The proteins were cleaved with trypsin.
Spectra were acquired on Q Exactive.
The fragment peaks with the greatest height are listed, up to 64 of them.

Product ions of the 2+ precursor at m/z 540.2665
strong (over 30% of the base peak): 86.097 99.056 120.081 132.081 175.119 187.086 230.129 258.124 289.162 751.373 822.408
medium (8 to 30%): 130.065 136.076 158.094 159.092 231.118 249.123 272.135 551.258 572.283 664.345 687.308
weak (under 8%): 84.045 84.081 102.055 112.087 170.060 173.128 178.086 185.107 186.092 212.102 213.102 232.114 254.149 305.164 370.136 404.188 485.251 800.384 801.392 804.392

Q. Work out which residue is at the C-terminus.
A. R = arginine.

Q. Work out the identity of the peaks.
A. 86.097 -> imm(L/I); 289.162 -> y2; 822.408 -> y7; 230.129 -> a2; 258.124 -> b2; 120.081 -> imm(F); 751.373 -> y6; 175.119 -> y1; 159.092 -> imm(W); 272.135 -> y2-NH3; 551.258 -> y4; 664.345 -> y5; 158.094 -> y1-NH3; 112.087 -> imm(R-NH3); 404.188 -> y3; 804.392 -> y7-H2O

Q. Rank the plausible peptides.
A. AWASLFDNR
Match probability: 99%
Also possible: none

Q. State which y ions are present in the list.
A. y1, y2, y3, y4, y5, y6 and y7.

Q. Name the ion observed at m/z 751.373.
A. It is y6 at m/z 751.373: the last 6 residues (SLFDNR), charge 1+.

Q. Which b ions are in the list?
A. b2.

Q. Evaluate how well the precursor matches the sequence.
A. Calc. m/z 540.2671, error -1.1 ppm.